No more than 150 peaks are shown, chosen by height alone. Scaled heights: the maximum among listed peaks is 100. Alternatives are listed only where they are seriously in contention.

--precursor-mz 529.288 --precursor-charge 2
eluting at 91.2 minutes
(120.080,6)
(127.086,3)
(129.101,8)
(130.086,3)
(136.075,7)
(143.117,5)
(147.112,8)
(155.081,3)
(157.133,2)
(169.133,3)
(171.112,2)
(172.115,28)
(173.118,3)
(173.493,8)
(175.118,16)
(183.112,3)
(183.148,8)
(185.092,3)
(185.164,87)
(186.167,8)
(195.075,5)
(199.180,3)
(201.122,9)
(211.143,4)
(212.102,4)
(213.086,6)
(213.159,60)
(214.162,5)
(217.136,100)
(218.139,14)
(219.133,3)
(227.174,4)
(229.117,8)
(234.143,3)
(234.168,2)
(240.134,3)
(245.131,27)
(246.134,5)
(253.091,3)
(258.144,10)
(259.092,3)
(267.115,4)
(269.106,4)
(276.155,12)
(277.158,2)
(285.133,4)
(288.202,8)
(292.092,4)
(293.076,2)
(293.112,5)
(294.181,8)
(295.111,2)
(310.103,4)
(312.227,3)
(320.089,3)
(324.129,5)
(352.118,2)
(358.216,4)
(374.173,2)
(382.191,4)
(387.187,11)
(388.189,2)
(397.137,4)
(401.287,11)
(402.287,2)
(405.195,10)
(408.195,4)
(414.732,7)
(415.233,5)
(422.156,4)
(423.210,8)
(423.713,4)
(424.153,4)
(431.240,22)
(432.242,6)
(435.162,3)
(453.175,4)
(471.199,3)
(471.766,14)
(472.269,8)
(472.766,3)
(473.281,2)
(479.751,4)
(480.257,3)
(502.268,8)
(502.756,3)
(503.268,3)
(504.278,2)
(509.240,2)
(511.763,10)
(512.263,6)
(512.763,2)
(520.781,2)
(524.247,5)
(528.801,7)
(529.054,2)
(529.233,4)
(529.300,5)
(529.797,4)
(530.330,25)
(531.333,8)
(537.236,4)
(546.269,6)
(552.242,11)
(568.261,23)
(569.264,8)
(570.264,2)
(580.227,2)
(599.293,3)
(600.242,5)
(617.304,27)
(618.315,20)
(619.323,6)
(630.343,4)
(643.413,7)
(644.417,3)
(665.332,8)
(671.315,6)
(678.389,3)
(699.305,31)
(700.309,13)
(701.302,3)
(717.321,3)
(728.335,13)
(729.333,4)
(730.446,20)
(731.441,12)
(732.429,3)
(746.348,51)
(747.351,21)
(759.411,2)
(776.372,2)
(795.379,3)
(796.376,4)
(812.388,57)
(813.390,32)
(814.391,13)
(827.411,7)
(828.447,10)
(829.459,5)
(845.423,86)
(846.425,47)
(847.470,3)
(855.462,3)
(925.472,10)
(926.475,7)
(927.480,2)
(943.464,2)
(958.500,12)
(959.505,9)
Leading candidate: VLVEADHFK (prob. 99%)
Formula: C49H76N12O14
Calculated mass: 1056.5604 Da
Backbone bonds with an ion: 8 of 8
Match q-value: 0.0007
Source protein: Galectin-3 (Lgals3, P16110)
Position in protein: 216-224
Fragment assignments:
F immonium: 120.080
y1-H2O: 129.101
y1-NH3: 130.086
y1: 147.112
a2: 185.164
a2 isotope: 186.167
b2: 213.159
b2 isotope: 214.162
y2: 294.181
b3: 312.227
internal ADH: 324.129
y7++: 423.210
y7++ isotope: 423.713
y3: 431.240
y3 isotope: 432.242
internal EADH: 453.175
internal ADHF: 471.199
y8++: 479.751
y8++ isotope: 480.257
precursor-NH3++: 520.781
y4: 546.269
y5-H2O: 599.293
y5: 617.304
y6-H2O: 728.335
y6-H2O isotope: 729.333
y6: 746.348
y6 isotope: 747.351
y7-H2O: 827.411
y7: 845.423
y7 isotope: 846.425
y8: 958.500
y8 isotope: 959.505

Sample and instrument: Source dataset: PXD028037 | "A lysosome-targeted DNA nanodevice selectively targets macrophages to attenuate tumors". This sample is of Mus musculus origin. The proteins underwent trypsin digestion. Acquired on Orbitrap Fusion Lumos with HCD.